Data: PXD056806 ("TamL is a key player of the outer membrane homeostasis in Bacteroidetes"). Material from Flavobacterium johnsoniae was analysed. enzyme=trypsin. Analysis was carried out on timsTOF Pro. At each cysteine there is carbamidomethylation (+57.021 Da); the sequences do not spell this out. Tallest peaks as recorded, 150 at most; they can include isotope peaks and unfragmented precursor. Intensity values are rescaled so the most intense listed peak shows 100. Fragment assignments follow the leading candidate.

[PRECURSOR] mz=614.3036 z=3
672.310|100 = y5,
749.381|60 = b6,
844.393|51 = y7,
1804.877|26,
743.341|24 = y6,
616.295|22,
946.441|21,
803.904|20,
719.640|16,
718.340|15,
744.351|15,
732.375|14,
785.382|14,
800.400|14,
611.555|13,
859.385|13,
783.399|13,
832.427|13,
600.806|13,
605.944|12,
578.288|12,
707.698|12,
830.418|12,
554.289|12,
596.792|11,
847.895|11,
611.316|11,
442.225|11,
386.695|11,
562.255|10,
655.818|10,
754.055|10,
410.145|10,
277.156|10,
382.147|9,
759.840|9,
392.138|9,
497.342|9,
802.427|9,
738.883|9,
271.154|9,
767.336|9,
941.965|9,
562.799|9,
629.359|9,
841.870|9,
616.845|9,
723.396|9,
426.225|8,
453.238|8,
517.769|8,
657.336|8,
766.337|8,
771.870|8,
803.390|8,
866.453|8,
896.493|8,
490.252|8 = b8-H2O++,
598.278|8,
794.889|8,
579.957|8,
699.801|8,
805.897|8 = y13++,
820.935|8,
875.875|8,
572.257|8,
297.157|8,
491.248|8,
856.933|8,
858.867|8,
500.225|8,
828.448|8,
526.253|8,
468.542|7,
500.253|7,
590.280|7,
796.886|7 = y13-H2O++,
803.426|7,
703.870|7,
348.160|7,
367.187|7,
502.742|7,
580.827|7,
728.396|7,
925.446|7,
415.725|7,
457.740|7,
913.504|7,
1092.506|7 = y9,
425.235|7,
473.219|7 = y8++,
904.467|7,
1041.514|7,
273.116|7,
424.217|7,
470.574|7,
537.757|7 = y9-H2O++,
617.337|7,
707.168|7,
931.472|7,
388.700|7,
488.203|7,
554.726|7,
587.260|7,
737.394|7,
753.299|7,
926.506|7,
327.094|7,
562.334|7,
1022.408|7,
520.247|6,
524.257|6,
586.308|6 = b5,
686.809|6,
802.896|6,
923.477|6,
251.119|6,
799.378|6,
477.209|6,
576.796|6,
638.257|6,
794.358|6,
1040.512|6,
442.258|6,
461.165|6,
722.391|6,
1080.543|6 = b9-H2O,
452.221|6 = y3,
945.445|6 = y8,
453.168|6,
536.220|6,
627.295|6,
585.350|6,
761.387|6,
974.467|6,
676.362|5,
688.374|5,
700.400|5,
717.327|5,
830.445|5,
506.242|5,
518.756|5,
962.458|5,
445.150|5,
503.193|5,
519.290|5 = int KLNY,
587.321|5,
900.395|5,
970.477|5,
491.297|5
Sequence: TEKLNYFTTAGYNYR, highly likely
Precursor error: +5.3 ppm; Intensity explained: 21%; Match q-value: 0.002; Source protein: Outer membrane receptor for ferrienterochelin and colicins (SAMN05444388_102341, A0A1M5J1B1); Organism: Flavobacterium johnsoniae; Order not fixed by the main ion series: T1-E2, K3-N5, G11-Y12, N13-R15